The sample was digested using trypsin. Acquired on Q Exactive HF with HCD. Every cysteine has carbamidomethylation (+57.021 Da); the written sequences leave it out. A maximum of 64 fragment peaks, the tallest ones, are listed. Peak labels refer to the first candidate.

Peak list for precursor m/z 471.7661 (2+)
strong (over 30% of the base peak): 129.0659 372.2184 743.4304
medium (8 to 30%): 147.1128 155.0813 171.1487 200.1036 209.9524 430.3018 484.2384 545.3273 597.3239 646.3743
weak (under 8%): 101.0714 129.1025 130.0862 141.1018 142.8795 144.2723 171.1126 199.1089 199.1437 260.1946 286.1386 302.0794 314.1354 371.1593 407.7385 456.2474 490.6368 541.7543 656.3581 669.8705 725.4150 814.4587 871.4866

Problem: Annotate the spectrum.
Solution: y1 +K at 147.1128 | y2 +I at 260.1946 | y4 +GL at 430.3018 | y5 +D at 545.3273 | y6 +T at 646.3743 | y7 +P at 743.4304 | y7++ at 372.2184 | y8 +A at 814.4587 | y8++ at 407.7385 | y9 +G at 871.4866 | b2 +AG at 129.0659 | b3 +A at 200.1036 | y1-H2O at 129.1025 | y1-NH3 at 130.0862 | y7-H2O at 725.4150 | a2 at 101.0714 | int GL at 171.1126 | int PT at 199.1089 | int DGL at 286.1386 | int PTD at 314.1354 | int PTDGL at 484.2384 | int PTDGLI at 597.3239

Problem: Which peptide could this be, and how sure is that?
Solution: {"AGAPTDGLIK": "near certain"}

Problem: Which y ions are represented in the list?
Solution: y1, y2, y4, y5, y6, y7, y8 and y9.